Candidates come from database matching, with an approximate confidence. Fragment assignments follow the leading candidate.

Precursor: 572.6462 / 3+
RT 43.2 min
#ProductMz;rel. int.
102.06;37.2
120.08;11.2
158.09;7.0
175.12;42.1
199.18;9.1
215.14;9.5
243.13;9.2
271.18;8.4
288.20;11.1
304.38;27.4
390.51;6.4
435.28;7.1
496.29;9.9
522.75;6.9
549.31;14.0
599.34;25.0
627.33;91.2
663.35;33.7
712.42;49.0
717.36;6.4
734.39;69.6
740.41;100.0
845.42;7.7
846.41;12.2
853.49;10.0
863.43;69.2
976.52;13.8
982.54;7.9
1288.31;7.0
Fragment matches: 175.12 (y_1) | 288.20 (y_2) | 435.28 (y_3) | 549.31 (y_4) | 663.35 (y_5) | 734.39 (y_6) | 863.43 (y_7) | 976.52 (y_8) | 496.29 (b_4) | 627.33 (b_5) | 740.41 (b_6) | 853.49 (b_7) | 982.54 (b_8) | 158.09 (y_1-NH3) | 271.18 (y_2-NH3) | 717.36 (y_6-NH3) | 845.42 (y_7-H2O) | 846.41 (y_7-NH3) | 599.34 (a_5) | 712.42 (a_6) | 215.14 (int LE-CO) | 243.13 (int LE) | 102.06 (Imm-E) | 120.08 (Imm-F)
What it could be:
1) IREPMILEANNFLR (confidence 99%)
Modified residues: none | Elemental formula: C76H126N22O21S | Monoisotopic mass: 1714.9189 Da | Mass error: -1.2 ppm | Matched intensity: 92% | Backbone bonds with an ion: 10 of 13 | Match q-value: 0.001 | Order not fixed by the main ion series: I1-P4

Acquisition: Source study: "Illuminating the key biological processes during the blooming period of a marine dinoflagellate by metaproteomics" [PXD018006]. Sample species: Prorocentrum donghaiense. Trypsin digestion, Strata-X C18 desalting, high-pH reversed-phase fractionation into 10 fractions, each analysed twice by nano-LC-MS/MS on a Q Exactive HF, data-dependent top-30 acquisition, label-free. Digestion protease: trypsin. Tandem mass spectra were obtained on Q Exactive HF by means of HCD fragmentation.